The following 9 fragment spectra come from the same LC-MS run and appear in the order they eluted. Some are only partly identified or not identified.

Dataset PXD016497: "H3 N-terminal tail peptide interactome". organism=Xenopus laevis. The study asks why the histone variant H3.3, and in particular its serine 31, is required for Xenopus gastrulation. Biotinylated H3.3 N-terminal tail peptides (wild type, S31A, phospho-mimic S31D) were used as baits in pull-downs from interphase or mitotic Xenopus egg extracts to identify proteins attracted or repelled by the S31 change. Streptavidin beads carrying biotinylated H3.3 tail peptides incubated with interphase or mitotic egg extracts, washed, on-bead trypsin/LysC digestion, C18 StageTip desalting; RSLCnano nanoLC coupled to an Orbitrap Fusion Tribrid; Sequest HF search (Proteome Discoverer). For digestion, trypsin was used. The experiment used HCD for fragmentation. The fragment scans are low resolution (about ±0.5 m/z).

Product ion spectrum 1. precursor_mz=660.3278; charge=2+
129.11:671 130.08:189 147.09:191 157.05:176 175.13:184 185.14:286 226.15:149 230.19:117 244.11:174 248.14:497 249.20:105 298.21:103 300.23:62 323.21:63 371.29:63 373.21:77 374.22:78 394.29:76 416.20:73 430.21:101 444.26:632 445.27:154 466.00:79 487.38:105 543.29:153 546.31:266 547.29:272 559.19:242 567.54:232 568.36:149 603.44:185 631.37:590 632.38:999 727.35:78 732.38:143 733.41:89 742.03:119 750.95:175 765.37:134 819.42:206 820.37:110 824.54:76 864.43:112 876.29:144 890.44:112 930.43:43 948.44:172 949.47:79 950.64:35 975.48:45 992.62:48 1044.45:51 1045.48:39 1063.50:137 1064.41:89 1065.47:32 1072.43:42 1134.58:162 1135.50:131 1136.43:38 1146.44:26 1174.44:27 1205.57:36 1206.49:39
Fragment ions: 147.09: y1; 248.14: y2; 444.26: y4; 543.29: y5; 890.44: y7; 567.54: y9 2+; 430.21: b4; 559.19: b5; 876.29: b7; 487.38: b8 2+; 1072.43: b9; 129.11: y1-H2O; 230.19: y2-H2O; 1044.45: a9; 445.27: y4 13C
Rank 1: ADDKEW[Dioxidation]VPVTK, 0.85
Precursor mass error: +0.4 ppm
Matched intensity: 34%
Cleavages seen: 8 of 10

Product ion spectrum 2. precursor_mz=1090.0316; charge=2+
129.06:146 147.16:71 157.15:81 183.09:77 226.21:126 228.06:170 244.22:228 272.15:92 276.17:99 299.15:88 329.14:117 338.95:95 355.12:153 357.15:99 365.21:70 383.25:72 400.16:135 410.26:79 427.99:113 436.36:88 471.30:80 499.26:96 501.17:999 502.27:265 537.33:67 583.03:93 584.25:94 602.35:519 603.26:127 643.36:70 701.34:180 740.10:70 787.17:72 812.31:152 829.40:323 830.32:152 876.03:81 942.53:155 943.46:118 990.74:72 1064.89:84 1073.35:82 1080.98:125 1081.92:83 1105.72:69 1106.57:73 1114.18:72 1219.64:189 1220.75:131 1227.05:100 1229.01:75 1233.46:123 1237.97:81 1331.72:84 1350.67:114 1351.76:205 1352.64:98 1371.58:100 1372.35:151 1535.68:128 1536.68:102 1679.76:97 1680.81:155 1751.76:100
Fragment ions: 147.16: y1; 276.17: y2; 501.17: y4; 602.35: y5; 701.34: y6; 829.40: y7; 942.53: y8; 1105.72: y9; 1219.64: y10; 1350.67: y11; 740.10: y12 2+; 1535.68: y13; 1679.76: y15; 876.03: y16 2+; 157.15: b2; 228.06: b3; 299.15: b4; 499.26: b6; 643.36: b8; 1073.35: b12; 584.25: y5-H2O; 410.26: b5-H2O; 400.16: a5; 471.30: a6; 129.06: a2 or y1-H2O; 812.31: y7-NH3 or y14 2+; 502.27: y4 13C; 603.26: y5 13C; 830.32: y7 13C; 943.46: y8 13C; 1220.75: y10 13C; 1536.68: y13 13C
Rank 1: GVAAEAGSGQMNYIQVTPQEK selected as M+1, 0.99
Matched intensity: 61%
Cleavages seen: 17 of 20

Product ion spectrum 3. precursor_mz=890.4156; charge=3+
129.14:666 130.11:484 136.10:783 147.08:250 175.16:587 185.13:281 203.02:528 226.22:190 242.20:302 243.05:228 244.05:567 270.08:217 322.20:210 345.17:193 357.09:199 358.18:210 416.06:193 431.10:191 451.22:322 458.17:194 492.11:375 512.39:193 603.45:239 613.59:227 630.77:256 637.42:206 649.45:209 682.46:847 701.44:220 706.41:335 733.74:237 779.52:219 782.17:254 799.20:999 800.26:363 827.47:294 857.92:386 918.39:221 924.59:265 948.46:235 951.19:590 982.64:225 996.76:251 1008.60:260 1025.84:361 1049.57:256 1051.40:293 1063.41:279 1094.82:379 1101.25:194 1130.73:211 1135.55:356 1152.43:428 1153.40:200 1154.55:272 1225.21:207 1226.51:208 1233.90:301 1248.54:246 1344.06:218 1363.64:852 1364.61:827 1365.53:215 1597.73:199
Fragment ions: 175.16: y1; 322.20: y2; 451.22: y3; 226.22: y3 2+; 1363.64: y11; 682.46: y11 2+; 951.19: y16 2+; 1051.40: y18 2+; 1094.82: y19 2+; 1152.43: y20 2+; 1233.90: y21 2+; 203.02: b2; 1248.54: y10-H2O; 185.13: b2-H2O; 136.10: immonium Y; 1364.61: y11 13C
Rank 1: TTYDSSLSSYTVPLEKDNTDEFR selected as M+1, 0.95
Matched intensity: 36%
Cleavages seen: 9 of 22
From protein: Ataxin-2-like protein isoform X1 (atxn2l.L, A0A8J1LST8)
Protein positions: 213-235

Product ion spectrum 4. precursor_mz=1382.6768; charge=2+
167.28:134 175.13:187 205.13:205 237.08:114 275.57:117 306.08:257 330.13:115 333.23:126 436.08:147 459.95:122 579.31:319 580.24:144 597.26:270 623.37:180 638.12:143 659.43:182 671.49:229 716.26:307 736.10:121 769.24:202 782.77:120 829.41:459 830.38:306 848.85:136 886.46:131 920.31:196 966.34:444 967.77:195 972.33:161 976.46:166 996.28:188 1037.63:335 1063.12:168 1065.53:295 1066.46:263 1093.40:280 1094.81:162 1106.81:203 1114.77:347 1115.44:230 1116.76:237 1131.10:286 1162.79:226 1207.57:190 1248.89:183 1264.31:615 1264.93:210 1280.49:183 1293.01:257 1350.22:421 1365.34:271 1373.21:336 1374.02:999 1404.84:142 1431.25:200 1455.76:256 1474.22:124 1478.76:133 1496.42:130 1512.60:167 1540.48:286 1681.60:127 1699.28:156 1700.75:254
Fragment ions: 175.13: y1; 976.46: y8; 1455.76: y12; 1264.31: y21 2+; 237.08: b2; 579.31: b5; 716.26: b6; 966.34: b8; 1065.53: b9; 333.23: b3-H2O; 1037.63: a9; 829.41: y7 or b7; 1373.21: precursor-H2O 2+; 1374.02: precursor-NH3 2+; 580.24: b5 13C
Rank 1: HVNIDHLHVGWYQSTFYGTFVSR selected as M+1, 0.99
Matched intensity: 34%
Cleavages seen: 8 of 22
From protein: Eukaryotic translation initiation factor 3 subunit H (eif3h, Q5PPY6)
Protein positions: 91-113

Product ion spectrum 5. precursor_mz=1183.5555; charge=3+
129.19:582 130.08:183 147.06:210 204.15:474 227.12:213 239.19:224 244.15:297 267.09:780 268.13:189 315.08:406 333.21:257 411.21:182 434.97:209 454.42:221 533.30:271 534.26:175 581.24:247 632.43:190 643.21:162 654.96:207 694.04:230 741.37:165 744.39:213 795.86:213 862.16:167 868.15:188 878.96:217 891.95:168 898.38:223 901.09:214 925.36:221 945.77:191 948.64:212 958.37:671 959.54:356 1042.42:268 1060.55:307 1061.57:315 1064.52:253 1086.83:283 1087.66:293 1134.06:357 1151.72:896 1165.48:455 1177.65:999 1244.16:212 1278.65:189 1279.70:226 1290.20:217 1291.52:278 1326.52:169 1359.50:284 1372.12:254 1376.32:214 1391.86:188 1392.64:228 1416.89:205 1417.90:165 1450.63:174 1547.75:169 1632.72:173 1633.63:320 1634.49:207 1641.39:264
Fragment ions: 147.06: y1; 204.15: y2; 333.21: y3; 533.30: y5; 632.43: y6; 1060.55: y11; 1416.89: y14; 744.39: y15 2+; 958.37: y19 2+; 1376.32: y26 2+; 1547.75: y29 2+; 267.09: b2; 227.12: b3 2+; 581.24: b4; 1632.72: b13; 129.19: y1-H2O; 1042.42: b8-H2O; 239.19: a2; 1244.16: b21 2+ or y24 2+; 1417.90: y14 13C
Rank 1: HEWQTNTYDDINDPCNLADKLGGNTVVSLEGK selected as M+2, 0.75; HEWQTN[Deamidated]TYDDINDPCNLADKLGGNTVVSLEGK selected as M+1, 0.15
Deamidation and a 13C precursor both add about 1 Da.
From protein: Cofilin-1-B (cfl1-b, P45593)
Protein positions: 133-164

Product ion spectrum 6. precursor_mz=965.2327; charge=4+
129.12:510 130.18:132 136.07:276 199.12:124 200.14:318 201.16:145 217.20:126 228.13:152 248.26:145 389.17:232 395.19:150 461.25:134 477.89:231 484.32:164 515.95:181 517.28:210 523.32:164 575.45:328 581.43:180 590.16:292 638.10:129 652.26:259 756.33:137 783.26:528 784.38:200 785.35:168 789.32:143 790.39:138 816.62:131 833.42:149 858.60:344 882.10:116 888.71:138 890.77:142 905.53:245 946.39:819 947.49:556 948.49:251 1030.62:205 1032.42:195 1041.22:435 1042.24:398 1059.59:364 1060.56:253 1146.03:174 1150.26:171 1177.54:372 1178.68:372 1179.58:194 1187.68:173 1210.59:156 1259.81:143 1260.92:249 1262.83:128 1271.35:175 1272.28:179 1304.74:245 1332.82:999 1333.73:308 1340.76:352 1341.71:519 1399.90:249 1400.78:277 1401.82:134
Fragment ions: 395.19: y3; 523.32: y4; 652.26: y5; 783.26: y6; 946.39: y7; 1059.59: y8; 1340.76: y23 2+; 389.17: b3; 517.28: b4; 1030.62: b9; 515.95: b9 2+; 1177.54: b10; 1041.22: b19 2+; 1271.35: b23 2+; 890.77: b24 3+; 1399.90: b25 2+; 129.12: y1-H2O; 136.07: immonium Y; 784.38: y6 13C; 947.49: y7 13C; 1060.56: y8 13C
Rank 1: KFLKPNGNMFPTIGDVHLAPFTDEQLYMEQFTK selected as M+1, 0.98
Matched intensity: 41%
Cleavages seen: 13 of 32

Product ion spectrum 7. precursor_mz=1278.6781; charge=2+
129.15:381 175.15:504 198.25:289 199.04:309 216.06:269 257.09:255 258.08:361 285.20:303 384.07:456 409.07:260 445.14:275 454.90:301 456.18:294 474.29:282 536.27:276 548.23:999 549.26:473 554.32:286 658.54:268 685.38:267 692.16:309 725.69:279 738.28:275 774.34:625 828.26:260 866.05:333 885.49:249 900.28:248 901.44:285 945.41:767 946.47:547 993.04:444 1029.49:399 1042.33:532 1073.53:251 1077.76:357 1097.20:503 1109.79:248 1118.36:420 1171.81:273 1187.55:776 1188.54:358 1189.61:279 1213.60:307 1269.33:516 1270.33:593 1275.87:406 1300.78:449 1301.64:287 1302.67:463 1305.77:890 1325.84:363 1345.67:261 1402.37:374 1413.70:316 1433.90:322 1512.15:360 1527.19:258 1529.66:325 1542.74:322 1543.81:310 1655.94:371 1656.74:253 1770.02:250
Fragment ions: 175.15: y1; 548.23: y4; 774.34: y6; 945.41: y8; 1073.53: y9; 1187.55: y10; 1300.78: y11; 1413.70: y12; 1542.74: y13; 1655.94: y14; 828.26: y14 2+; 1042.33: y18 2+; 1077.76: y19 2+; 216.06: b2; 900.28: b9; 199.04: b2-NH3; 384.07: b4-H2O; 456.18: b5-NH3; 554.32: b6-H2O; 445.14: a5; 1269.33: precursor-H2O 2+; 549.26: y4 13C; 946.47: y8 13C; 1188.54: y10 13C; 1301.64: y11 13C; 1543.81: y13 13C
Rank 1: SQSVAVSQLLELINKGNPEPFER selected as M+1, 0.95
Matched intensity: 46%
Cleavages seen: 13 of 22
From protein: Maternal DNA replication licensing factor mcm3 (mmcm3, P49739)
Protein positions: 759-781

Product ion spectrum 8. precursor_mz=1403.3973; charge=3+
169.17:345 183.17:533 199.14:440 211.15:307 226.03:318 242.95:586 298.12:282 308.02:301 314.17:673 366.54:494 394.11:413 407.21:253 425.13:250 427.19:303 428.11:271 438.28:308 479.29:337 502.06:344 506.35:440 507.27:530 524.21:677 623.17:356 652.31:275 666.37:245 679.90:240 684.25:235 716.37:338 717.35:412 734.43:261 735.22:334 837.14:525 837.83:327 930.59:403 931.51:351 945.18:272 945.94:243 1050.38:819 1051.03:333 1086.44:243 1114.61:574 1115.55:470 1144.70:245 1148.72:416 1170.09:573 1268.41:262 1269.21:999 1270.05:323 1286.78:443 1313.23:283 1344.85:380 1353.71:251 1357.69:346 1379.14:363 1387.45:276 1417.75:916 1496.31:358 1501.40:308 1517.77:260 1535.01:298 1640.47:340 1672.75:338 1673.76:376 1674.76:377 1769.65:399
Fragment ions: 502.06: y4; 1114.61: y9; 1286.78: y11; 1387.45: y12; 1672.75: y15; 242.95: b2; 314.17: b3; 524.21: b5; 734.43: b7; 930.59: b9; 1268.41: b25 2+; 506.35: b5-H2O; 945.18: y17 2+ or y27 3+; 1115.55: y9 13C; 1673.76: y15 13C
Rank 1: QNAPIPLPVPFSLPTVPTPAAPISEPSTTTAPEEEKPEEK selected as M+1, 0.90
Matched intensity: 26%
Cleavages seen: 10 of 39
From protein: UV excision repair protein RAD23 (XELAEV_18006748mg, A0A974I4G9)
Protein positions: 114-153

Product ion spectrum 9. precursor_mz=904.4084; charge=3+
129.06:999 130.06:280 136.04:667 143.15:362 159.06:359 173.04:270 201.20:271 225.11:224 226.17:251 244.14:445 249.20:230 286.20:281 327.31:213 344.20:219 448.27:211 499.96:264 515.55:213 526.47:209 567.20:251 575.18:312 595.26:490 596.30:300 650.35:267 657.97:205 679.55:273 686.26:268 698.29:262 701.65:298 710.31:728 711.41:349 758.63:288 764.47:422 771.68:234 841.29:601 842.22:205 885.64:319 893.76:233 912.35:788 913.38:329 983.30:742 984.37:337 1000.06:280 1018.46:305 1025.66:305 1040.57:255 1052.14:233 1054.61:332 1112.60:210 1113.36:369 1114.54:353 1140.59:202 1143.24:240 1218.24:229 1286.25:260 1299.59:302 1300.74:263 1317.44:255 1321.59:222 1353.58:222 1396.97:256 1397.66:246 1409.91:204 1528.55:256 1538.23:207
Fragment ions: 448.27: y4; 595.26: y5; 710.31: y6; 841.29: y7; 912.35: y8; 983.30: y9; 286.20: b3; 1299.59: b11; 764.47: b13 2+; 344.20: y3-NH3; 1054.61: y19-H2O 2+; 567.20: b5-H2O; 143.15: a2; 159.06: immonium W; 711.41: y6 13C; 842.22: y7 13C; 913.38: y8 13C; 984.37: y9 13C; 1300.74: b11 13C
Rank 1: AVDWIFSHIDDLDAEAAMDFSEGR selected as M+1, 0.90
Matched intensity: 37%
Cleavages seen: 9 of 23